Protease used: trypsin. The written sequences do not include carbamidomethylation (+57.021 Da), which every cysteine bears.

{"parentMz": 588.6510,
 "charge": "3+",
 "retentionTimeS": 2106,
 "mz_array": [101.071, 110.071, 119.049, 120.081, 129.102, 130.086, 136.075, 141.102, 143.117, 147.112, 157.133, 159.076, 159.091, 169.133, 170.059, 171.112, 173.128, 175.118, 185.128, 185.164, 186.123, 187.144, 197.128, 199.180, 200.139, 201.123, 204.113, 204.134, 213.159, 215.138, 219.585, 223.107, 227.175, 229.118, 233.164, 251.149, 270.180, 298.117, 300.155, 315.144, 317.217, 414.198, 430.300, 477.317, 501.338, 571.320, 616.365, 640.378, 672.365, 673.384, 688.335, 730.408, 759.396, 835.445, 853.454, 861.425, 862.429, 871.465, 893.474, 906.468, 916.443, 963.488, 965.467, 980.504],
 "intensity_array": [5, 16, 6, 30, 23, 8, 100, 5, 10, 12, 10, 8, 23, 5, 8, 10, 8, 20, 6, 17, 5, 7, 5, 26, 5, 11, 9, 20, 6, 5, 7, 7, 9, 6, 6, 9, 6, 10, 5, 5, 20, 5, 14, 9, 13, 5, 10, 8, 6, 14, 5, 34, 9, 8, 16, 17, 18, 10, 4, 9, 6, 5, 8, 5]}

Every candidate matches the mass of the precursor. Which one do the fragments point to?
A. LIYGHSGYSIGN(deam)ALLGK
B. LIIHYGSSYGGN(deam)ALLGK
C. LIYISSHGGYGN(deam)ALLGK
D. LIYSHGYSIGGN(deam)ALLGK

Choose B, LIIHYGSSYGGN(deam)ALLGK. Matches among the b and y ions: 8 for A, 14 for B, 10 for C and 9 for D.

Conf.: 99%
Annotation:
H immonium	110.071
y1-H2O	129.102
y1-NH3	130.086
Y immonium	136.075
int. LG-CO	143.117
y1	147.112
int. AL-CO	157.133
int. LG	171.112
int. AL	185.128
y2-H2O	186.123
a2	199.180
y2	204.134
b2	227.175
int. IH	251.149
int. N(deam)AL	300.155
y3	317.217
y4	430.300
b4	477.317
y5	501.338
y6	616.365
b5	640.378
y7	673.384
y8	730.408
b8-H2O	853.454
b8	871.465
y9	893.474
y10	980.504